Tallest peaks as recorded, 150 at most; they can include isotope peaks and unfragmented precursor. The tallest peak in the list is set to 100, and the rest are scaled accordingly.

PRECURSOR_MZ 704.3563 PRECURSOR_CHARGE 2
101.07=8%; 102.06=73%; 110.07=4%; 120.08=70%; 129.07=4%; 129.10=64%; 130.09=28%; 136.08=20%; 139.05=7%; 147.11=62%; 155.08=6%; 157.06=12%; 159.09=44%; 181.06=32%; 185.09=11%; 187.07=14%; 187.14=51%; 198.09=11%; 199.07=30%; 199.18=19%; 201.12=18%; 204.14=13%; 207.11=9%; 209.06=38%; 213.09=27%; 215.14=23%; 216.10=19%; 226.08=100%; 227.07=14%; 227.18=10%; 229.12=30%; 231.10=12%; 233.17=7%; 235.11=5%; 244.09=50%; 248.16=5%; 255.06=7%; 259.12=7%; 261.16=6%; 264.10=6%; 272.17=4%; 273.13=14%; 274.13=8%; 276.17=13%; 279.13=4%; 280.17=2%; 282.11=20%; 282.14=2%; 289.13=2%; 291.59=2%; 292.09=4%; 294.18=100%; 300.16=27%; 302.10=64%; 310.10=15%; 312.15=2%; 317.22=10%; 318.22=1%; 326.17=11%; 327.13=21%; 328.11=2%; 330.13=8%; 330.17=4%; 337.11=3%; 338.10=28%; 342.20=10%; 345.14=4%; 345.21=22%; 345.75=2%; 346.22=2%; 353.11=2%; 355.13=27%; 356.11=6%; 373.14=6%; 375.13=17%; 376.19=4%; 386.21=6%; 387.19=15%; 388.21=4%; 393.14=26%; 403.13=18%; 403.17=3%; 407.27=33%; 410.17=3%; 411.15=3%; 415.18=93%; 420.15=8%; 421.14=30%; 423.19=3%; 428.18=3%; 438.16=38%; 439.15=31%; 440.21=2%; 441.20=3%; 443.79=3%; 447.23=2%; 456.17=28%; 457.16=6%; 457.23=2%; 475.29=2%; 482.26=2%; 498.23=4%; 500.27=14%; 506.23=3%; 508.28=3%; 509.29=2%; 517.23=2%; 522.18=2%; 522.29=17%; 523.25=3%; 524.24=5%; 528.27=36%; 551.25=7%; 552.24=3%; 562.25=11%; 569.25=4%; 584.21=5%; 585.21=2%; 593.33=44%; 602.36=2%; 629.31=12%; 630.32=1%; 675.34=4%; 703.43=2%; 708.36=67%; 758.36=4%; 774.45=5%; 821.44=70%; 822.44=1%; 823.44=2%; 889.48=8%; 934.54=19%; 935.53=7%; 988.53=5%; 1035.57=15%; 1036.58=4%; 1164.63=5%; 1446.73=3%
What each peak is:
147.11,y1
294.18,y2
407.27,y3
522.29,y4
593.33,y5
708.36,y6
821.44,y7
1035.57,y9
1164.63,y10
244.09,b2
373.14,b3
129.10,y1-18
130.09,y1-17
276.17,y2-18
226.08,b2-18
227.07,b2-17
355.13,b3-18
356.11,b3-17
456.17,b4-18
457.16,b4-17
569.25,b5-18
102.06,a1
216.10,a2
345.14,a3
187.07,internal DA
187.14,internal TL-28
199.18,internal LI-28
201.12,internal ID-28
213.09,internal ET-18
215.14,internal TL
227.18,internal LI
229.12,internal ID
231.10,internal ET
233.17,internal IF-28
261.16,internal IF
300.16,internal IDA
302.10,internal DAD
342.20,internal LID
376.19,internal DIF
415.18,internal IDAD
447.23,internal ADIF
120.08,imm(F)
822.44,y7 13C
1036.58,y9 13C
Peptide candidates: {"ENETLIDADIFK": "almost certain"}
Modified residues: none | Molecular formula: C62H98N14O23 | Theoretical neutral mass: 1406.6929 Da | Precursor mass error: +3.6 ppm | Backbone bonds with an ion: 9 of 11 | From protein: Conjugal transfer protein (HMPREF9195_01174, A0AA87NQM9) | Measured neutral mass: 1406.698 Da | Order not fixed by the main ion series: E1-N2, T4-L5

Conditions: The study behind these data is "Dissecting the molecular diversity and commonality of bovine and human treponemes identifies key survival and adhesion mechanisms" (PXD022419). Sample details: material: cell pellet. Proteolytic enzyme: trypsin. Data were collected on Q Exactive.